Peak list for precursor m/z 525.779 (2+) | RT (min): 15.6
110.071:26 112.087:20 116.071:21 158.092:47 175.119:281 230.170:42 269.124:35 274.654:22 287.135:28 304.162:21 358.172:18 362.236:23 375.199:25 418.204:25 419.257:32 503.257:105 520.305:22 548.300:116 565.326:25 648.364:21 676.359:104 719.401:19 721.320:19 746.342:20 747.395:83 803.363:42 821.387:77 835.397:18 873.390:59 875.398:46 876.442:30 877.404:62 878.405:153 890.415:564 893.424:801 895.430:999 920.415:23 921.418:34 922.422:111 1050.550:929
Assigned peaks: immonium R-NH3 (112.087); y1-NH3 (158.092); y1 (175.119); y2-NH3 (287.135); y2 (304.162); y3-NH3 (358.172); b1 (362.236); y3 (375.199); b2 (419.257); y4 (503.257); a3 (520.305); b3 (548.300); a4 (648.364); b4 (676.359); a5 (719.401); b5 (747.395); b6 (876.442); p (1050.550)
Sequences that fit:
  [TMTpro]-GGEQAER | 0.99
Elemental formula: C36[13C]7H72N12[15N]2O16; Calculated monoisotopic mass: 1049.5426 Da; Matched intensity: 37%; Backbone bonds with an ion: 6 of 6; Taxon: Mus musculus; Stretches of unproven order: none

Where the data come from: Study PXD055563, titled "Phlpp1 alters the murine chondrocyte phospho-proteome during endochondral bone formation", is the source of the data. Derived from Mus musculus. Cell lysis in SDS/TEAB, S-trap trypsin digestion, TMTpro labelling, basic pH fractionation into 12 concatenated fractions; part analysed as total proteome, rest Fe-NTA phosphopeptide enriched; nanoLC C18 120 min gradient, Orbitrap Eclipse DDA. Sample conditions: material: chondrocytes; extract: total protein (unenriched); fraction: 07. Proteolysis: trypsin.